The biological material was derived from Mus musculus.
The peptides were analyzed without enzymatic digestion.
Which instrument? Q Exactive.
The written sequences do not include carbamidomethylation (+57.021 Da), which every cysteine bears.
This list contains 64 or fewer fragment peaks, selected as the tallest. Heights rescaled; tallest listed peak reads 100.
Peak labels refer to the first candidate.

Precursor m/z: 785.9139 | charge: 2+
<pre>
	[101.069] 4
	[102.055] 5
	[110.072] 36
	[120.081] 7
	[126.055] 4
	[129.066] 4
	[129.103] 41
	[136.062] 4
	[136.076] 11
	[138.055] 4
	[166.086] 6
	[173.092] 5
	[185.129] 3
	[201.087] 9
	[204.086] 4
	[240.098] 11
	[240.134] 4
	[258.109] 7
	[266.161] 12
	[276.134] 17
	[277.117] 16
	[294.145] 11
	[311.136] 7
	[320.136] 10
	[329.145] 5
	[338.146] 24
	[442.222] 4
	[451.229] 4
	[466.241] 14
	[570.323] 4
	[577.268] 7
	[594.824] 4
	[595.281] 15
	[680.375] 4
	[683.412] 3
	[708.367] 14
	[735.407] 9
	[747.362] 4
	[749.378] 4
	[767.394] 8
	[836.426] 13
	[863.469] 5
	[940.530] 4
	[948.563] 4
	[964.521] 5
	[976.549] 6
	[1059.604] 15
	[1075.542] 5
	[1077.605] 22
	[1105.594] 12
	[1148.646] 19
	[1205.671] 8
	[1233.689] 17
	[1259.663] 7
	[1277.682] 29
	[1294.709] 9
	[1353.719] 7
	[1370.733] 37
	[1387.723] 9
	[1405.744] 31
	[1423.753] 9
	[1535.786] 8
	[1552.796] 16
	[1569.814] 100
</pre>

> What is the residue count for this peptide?
A total of 13 residues.

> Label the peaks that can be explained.
- y1, 166.086
- y2, 294.145
- y6, 735.407
- y7, 863.469
- y8, 976.549
- y9, 1105.594
- y10, 1233.689
- y11, 1370.733
- b2, 201.087
- b3, 338.146
- b4, 466.241
- b5, 595.281
- b6, 708.367
- b7, 836.426
- b8, 964.521
- b9, 1077.605
- b10, 1148.646
- b11, 1277.682
- b12, 1405.744
- y2-H2O, 276.134
- y2-NH3, 277.117
- y11-NH3, 1353.719
- b3-H2O, 320.136
- b5-H2O, 577.268
- b9-H2O, 1059.604
- b11-H2O, 1259.663
- b12-H2O, 1387.723
- a2, 173.092
- a6, 680.375
- int LA, 185.129
- int EQ-H2O, 240.098
- int EQ, 258.109
- int HK, 266.161
- int AEQ-H2O, 311.136
- int AEQ, 329.145
- imm. E, 102.055
- imm. H, 110.072
- imm. F, 120.081

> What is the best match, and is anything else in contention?
AEHKEIQKLAEQF
Conf.: near certain
Other contenders: none found

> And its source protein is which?
Anterior gradient protein 2 homolog (Agr2, O88312), residues 92 to 104.

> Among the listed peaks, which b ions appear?
b2, b3, b4, b5, b6, b7, b8, b9, b10, b11 and b12.

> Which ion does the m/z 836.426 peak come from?
The peak at m/z 836.426 belongs to b7, i.e. the first 7 residues (AEHKEIQ), charge 1+.

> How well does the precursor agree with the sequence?
m/z (calc) = 785.9148; error = -1.2 ppm.